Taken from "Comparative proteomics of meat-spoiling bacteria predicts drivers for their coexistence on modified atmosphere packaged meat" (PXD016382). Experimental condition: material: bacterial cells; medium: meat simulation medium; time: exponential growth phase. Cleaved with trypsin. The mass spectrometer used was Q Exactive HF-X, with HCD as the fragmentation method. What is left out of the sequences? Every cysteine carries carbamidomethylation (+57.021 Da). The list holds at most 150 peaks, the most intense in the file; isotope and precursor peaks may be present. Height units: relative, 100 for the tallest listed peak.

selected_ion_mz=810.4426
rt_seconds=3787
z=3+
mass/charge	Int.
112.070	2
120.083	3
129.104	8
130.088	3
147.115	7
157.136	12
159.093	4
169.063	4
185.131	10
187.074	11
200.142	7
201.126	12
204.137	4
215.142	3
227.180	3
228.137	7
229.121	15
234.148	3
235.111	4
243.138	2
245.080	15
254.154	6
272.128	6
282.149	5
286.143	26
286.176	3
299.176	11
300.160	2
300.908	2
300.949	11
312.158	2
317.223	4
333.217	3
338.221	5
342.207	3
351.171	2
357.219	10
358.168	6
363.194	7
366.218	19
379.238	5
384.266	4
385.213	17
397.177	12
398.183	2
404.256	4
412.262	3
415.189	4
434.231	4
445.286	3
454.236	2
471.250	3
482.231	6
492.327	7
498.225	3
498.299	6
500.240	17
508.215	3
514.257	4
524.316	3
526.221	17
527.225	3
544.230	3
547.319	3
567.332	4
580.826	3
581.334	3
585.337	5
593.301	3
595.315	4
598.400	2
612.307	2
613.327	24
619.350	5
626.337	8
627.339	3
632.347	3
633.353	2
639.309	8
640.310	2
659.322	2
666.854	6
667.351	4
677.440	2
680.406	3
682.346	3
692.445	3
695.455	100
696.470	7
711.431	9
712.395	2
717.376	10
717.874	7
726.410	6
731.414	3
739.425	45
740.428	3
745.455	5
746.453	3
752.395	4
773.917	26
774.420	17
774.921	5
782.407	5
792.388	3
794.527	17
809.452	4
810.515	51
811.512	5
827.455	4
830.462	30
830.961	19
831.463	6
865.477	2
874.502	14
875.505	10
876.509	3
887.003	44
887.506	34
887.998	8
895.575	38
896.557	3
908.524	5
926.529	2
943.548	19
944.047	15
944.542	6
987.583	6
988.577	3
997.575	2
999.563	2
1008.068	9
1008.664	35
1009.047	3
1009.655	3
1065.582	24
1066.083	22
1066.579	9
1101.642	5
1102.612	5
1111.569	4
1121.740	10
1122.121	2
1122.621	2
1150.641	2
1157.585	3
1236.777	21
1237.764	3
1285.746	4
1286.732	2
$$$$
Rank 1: EGIDEILIITGDRDLTQLASEK
Confidence: confident, 99%
PTMs: none; Formula: C104H177N27O39; Explained intensity: 35%; Bonds covered: 16 of 21; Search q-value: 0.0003; Protein: DNA polymerase I (polA, A0A1D2LXK9); Species: Brochothrix thermosphacta; Neutral mass: 2428.306 Da
Ions assigned: [(129.104, "y1-H2O"), (130.088, "y1-NH3"), (147.115, "y1"), (169.063, "b2-H2O"), (187.074, "b2"), (282.149, "b3-H2O"), (300.160, "b3"), (358.168, "int(IDE)"), (363.194, "y3"), (397.177, "b4-H2O"), (398.183, "b4-H2O isotope"), (415.189, "b4"), (434.231, "y4"), (471.250, "int(IDEI)"), (526.221, "b5-H2O"), (527.225, "b5-H2O isotope"), (544.230, "b5"), (547.319, "y5"), (580.826, "y10++"), (639.309, "b6-H2O"), (640.310, "b6-H2O isotope"), (666.854, "y12++"), (667.351, "y12++ isotope"), (717.376, "y13++"), (717.874, "y13++ isotope"), (752.395, "b7-H2O"), (773.917, "y14++"), (774.420, "y14++ isotope"), (774.921, "y14++ 2nd isotope"), (827.455, "b15++"), (830.462, "y15++"), (830.961, "y15++ isotope"), (831.463, "y15++ 2nd isotope"), (865.477, "b8-H2O"), (887.003, "y16++"), (887.506, "y16++ isotope"), (943.548, "y17++"), (944.047, "y17++ isotope"), (944.542, "y17++ 2nd isotope"), (999.563, "y18-NH3++"), (1008.068, "y18++"), (1065.582, "y19++"), (1066.083, "y19++ isotope"), (1066.579, "y19++ 2nd isotope"), (1122.121, "y20++"), (1122.621, "y20++ isotope"), (1150.641, "y21++")]
Looks chimeric with: DIGVDIITVPPAIIGK/2 at m/z 811.00, with y2 204.137, b2 229.121, b3 286.143, y3 317.223, b4 385.213, b5 500.240, y6 598.400, b6 613.327, y7 695.455, b7 726.410, y8 794.527, y9 895.575, b9 926.529, y10 1008.664, y11 1121.740, y12 1236.777